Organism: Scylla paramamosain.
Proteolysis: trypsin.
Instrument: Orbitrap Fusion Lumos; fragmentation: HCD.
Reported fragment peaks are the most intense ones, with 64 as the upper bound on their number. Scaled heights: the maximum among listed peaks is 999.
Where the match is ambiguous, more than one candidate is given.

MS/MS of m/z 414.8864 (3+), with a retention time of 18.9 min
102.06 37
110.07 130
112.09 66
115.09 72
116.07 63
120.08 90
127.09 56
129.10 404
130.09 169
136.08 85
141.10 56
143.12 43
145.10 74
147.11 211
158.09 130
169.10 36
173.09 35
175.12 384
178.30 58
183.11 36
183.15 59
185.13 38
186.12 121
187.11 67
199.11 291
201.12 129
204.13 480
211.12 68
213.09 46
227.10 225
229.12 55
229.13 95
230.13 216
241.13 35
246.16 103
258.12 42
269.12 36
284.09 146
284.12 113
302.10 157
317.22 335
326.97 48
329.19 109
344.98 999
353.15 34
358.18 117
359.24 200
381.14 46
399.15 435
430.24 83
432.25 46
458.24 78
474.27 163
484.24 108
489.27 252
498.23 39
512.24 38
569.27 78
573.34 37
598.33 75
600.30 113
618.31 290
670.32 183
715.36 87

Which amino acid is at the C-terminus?
Arginine, symbol R.

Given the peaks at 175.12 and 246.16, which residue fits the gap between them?
Peak-to-peak difference 71.04; matches alanine (A), residue mass 71.04.

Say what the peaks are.
102.06 = Imm-E, 112.09 = Imm-R-NH3, 145.10 = a2, 158.09 = y1-NH3, 173.09 = b2, 175.12 = y1, 229.13 = y2-NH3, 246.16 = y2, 329.19 = b3, 359.24 = y3, 430.24 = a4, 458.24 = b4, 474.27 = y4, 573.34 = y5, 670.32 = b6

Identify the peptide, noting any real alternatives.
TAREPDVDLAR
Conf.: 99%
Lower-ranked matches: none close